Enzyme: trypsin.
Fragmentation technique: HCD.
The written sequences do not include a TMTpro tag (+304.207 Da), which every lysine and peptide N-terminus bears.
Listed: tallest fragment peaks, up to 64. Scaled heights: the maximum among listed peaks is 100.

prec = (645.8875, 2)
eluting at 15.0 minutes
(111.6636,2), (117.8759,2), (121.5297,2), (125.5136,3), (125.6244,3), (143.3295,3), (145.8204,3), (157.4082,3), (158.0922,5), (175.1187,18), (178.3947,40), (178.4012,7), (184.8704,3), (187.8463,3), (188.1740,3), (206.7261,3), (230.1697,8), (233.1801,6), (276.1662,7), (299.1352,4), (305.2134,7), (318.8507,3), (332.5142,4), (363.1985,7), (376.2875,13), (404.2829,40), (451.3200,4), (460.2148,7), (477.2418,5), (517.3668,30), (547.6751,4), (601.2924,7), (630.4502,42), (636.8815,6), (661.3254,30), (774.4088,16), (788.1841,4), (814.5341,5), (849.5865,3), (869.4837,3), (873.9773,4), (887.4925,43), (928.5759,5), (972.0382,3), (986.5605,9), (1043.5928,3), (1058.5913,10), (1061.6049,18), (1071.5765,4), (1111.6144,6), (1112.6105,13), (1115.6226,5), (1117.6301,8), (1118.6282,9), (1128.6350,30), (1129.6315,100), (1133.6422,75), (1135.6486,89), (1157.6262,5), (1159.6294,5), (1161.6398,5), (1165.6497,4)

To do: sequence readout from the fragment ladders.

Precursor m/z 645.8875, charge 2+, neutral mass 1289.760 Da.

From the C-terminus, the y series, with water plus one proton (19.018) as its origin:
y1 175.1187: +156.1009 = R
y2 276.1662: +101.0475 = T
y3 363.1985: +87.0323 = S
y4 477.2418: +114.0433 = N
y6 661.3254: +184.0836 = a gap (could be P + S, in either order)
y7 774.4088: +113.0834 = L/I
y8 887.4925: +113.0837 = L/I
Interval from the last y ion to the full peptide (MH+): 403.28 = V with the terminal +304.21

From the N-terminus, the b series, with one proton (1.007) as its origin:
b1 404.2829: +403.2756 = V with the terminal +304.21
b2 517.3668: +113.0839 = L/I
b3 630.4502: +113.0834 = L/I
b5 814.5341: +184.0839 = a gap (could be P + S, in either order)
b6 928.5759: +114.0418 = N
Spacing between the final b ion and MH+ minus water: 344.18 = an open gap

So far the sequence reads VLL[gap 184.0839]NSTR, with masses in place of the unread parts. L is written for L/I.

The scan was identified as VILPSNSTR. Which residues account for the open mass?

184.0839 = PS (calculated 184.085)
Calculated mass 1289.763 Da; observed 1289.760 Da.

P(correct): 0.99
Labelled peaks:
887.4925	y8
630.4502	b3
404.2829	b1
661.3254	y6
517.3668	b2
175.1187	y1
774.4088	y7
376.2875	a1
276.1662	y2
363.1985	y3
305.2134	intact tag
460.2148	y4-NH3
636.8815	precursor-H2O^2
158.0922	y1-NH3
477.2418	y4
814.5341	b5
928.5759	b6
299.1352	internal PSN
869.4837	y8-H2O